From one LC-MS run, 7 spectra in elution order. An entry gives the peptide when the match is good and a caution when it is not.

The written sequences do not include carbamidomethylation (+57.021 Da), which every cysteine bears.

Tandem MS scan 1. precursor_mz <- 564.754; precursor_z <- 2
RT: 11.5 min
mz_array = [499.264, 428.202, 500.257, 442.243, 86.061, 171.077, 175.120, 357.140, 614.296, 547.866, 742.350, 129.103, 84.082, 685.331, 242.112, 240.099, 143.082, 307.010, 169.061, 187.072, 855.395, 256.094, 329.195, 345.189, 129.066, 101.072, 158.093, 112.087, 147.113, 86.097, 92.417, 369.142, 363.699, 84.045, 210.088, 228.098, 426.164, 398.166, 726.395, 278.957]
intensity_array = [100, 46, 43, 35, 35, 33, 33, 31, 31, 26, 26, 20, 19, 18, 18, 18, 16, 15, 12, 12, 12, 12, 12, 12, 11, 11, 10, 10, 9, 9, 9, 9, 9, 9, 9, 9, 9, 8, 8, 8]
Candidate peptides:
1. EGSP[+15.9949]GADGPP[+15.9949]GR (fair, 70%)
Measured neutral mass: 1127.493 Da
Peak labels: 175.120: y1, 345.189: y3, 442.243: y4, 499.264: y5, 614.296: y6, 685.331: y7, 742.350: y8, 855.395: y9, 428.202: y9(2+), 187.072: b2, 158.093: y1-NH3, 169.061: b2-H2O, 256.094: b3-H2O, 369.142: b4-H2O, 426.164: b5-H2O, 101.072: internal GA-CO, 129.066: internal GA, 143.082: internal P[+15.9949]G-CO, 171.077: internal P[+15.9949]G, 242.112: internal P[+15.9949]GA, 357.140: internal P[+15.9949]GAD, 84.045: imm(E-H2O), 112.087: imm(R-NH3)

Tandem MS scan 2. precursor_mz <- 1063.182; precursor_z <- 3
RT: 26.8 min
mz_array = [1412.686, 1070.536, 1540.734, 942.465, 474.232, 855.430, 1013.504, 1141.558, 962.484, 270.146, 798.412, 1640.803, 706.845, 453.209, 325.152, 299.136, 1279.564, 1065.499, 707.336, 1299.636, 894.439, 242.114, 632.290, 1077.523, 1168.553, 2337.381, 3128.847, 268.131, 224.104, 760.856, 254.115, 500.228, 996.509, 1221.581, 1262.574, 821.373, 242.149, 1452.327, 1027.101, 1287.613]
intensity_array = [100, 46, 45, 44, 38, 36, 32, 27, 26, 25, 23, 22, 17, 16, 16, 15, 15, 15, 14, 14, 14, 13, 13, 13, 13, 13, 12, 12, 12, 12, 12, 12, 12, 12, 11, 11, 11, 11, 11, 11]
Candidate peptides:
1. GPSGP[+15.9949]P[+15.9949]GPDGNKGEP[+15.9949]GVVGAP[+15.9949]GTAGASGPGGLP[+15.9949]GER (speculative, 20%)
2. GPSGPP[+15.9949]GP[+15.9949]DGNKGEP[+15.9949]GVVGAP[+15.9949]GTAGASGPGGLP[+15.9949]GER (speculative, 20%)
These differ only in where the modification sits.
Measured neutral mass: 3186.524 Da
Peak labels for the first candidate: 474.232: y4, 798.412: y8, 855.430: y9, 942.465: y10, 1013.504: y11, 1070.536: y12, 1141.558: y13, 1299.636: y15, 1412.686: y16, 706.845: y16(2+), 1540.734: y18, 242.114: b3, 299.136: b4, 1279.564: b14, 224.104: b3-H2O, 268.131: internal P[+15.9949]GP, 270.146: internal P[+15.9949]GV

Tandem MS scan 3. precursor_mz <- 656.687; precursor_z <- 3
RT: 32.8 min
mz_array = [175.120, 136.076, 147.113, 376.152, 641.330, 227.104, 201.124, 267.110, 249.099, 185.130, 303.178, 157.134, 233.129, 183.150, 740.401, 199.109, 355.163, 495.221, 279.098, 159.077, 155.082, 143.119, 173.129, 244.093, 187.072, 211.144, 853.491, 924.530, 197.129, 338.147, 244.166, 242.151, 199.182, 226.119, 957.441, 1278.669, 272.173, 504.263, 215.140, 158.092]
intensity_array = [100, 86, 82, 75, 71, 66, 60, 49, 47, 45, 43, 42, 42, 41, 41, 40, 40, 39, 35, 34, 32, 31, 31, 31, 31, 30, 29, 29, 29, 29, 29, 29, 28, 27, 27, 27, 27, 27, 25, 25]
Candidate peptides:
1. LPYDVTPEQALVHEEVK picked at isotope +1 (firm, 99%)
PTMs: none | Backbone bonds with an ion: 8 of 16 | Taxon: Cavia porcellus | Measured neutral mass: 1967.039 Da (M+1 peak)
Peak labels: 147.113: y1, 504.263: y4, 641.330: y5, 740.401: y6, 853.491: y7, 924.530: y8, 1278.669: y11, 211.144: b2, 183.150: a2, 355.163: internal PEQ, 376.152: internal PYD, 495.221: internal VHEE, 136.076: imm(Y)

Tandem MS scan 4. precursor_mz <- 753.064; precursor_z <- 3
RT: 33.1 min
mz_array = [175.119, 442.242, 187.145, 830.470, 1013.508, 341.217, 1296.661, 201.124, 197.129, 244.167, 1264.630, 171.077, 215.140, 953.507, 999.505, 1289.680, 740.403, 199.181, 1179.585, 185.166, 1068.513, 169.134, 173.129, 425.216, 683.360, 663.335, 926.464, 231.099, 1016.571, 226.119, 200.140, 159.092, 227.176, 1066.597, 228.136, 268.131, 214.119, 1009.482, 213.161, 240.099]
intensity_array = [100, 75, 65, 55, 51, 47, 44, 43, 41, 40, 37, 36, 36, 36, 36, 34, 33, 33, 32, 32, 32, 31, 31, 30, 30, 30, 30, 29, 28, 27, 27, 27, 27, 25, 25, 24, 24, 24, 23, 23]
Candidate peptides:
1. GAQGPP[+15.9949]GLIGPP[+15.9949]GLSGEQGIP[+15.9949]GPR (speculative, 30%)
Measured neutral mass: 2256.170 Da
Peak labels: 175.119: y1, 442.242: y4, 740.403: y7, 926.464: y9, 1013.508: y10, 1296.661: y13, 425.216: y4-NH3, 240.099: b3-NH3, 268.131: internal GPP[+15.9949], 341.217: internal GLIG

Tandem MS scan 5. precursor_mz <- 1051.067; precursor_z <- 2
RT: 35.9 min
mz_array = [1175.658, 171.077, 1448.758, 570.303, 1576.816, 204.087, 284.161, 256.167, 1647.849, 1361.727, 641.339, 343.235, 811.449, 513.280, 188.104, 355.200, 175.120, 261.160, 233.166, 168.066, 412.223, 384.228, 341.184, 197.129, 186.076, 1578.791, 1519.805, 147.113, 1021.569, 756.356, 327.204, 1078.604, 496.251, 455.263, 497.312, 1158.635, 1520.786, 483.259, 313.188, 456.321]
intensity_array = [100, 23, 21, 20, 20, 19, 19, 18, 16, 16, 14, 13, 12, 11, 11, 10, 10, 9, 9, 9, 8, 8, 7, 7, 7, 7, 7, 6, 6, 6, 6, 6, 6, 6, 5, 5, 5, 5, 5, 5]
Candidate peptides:
1. GLP[+15.9949]GIAGASGEPGPLGLAGPP[+15.9949]GAR (fair, 65%)
Measured neutral mass: 2100.119 Da
Peak labels: 175.120: y1, 513.280: y5, 570.303: y6, 641.339: y7, 811.449: y9, 1078.604: y12, 1175.658: y13, 1361.727: y15, 1448.758: y16, 1519.805: y17, 1576.816: y18, 1647.849: y19, 284.161: b3, 341.184: b4, 496.251: y5-NH3, 1158.635: y13-NH3, 256.167: a3, 313.188: a4, 171.077: internal P[+15.9949]G, 355.200: internal P[+15.9949]GIA, 412.223: internal P[+15.9949]GIAG, 483.259: internal P[+15.9949]GIAGA

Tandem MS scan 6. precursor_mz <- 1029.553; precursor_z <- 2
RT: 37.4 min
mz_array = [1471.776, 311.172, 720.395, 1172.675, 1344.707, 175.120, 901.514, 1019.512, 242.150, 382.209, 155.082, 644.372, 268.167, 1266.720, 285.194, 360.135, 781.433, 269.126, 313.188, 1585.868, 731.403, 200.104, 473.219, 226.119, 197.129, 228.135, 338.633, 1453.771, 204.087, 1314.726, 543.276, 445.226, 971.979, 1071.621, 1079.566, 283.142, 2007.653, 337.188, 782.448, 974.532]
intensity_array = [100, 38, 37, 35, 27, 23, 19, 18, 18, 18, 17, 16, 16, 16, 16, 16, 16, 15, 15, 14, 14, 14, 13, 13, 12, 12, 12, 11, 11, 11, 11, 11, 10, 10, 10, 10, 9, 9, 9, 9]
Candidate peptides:
1. AGALCLPSDTGLGLSPTASLR picked at isotope +1 (firm, 99%)
PTMs: only the fixed ones | Backbone bonds with an ion: 10 of 20 | Measured neutral mass: 2057.091 Da (M+1 peak)
Peak labels: 175.120: y1, 644.372: y6, 731.403: y7, 901.514: y9, 1071.621: y11, 1172.675: y12, 1471.776: y15, 200.104: b3, 313.188: b4, 473.219: b5, 1453.771: y15-H2O, 285.194: a4, 445.226: a5, 228.135: internal GLG, 242.150: internal GAL

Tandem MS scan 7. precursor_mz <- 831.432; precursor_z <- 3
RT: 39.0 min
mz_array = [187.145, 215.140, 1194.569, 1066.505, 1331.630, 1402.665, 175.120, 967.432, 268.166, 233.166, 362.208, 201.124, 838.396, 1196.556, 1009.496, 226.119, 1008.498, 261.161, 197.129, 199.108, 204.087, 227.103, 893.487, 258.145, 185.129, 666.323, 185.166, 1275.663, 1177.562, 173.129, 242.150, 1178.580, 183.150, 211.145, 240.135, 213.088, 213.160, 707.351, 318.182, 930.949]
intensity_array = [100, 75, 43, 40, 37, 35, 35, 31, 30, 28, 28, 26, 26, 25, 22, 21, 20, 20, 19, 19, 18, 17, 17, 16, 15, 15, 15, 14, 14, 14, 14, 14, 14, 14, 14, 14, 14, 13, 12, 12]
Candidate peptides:
1. TLFLGVTDLQAHQVEMTSLCAR picked at isotope +2 (firm, 99%)
PTMs: only the fixed ones | Backbone bonds with an ion: 11 of 21 | Taxon: Cavia porcellus | Measured neutral mass: 2491.274 Da (M+2 peak)
Peak labels: 175.120: y1, 707.351: y6, 838.396: y7, 967.432: y8, 1066.505: y9, 1194.569: y10, 1331.630: y11, 666.323: y11(2+), 1402.665: y12, 1008.498: y18(2+), 215.140: b2, 362.208: b3, 197.129: b2-H2O, 187.145: a2, 173.129: internal VT-CO, 201.124: internal VT, 233.166: internal LF-CO, 240.135: internal GVT-H2O, 242.150: internal LQ, 258.145: internal GVT, 261.161: internal LF, 318.182: internal FLG

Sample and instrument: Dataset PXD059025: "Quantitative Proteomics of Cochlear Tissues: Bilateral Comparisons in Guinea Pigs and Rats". Species in the dataset: Rattus norvegicus and Cavia porcellus. Whole cochlear tissue from healthy guinea pigs and rats was profiled by label-free proteomics to build a cochlear proteome for each species and to compare protein expression between left and right ears. Proteins were separated by SDS-PAGE and gel slices analysed separately; only a subset of gel-slice runs from one animal per species is present here. The sample: run type: fraction series; material: cochlea (whole tissue); health: healthy; extract: SDS-PAGE in-gel trypsin digest; fraction: gel slice 2. The digest was prepared with trypsin. For these measurements the instrument was Q Exactive and fragmentation was done by HCD.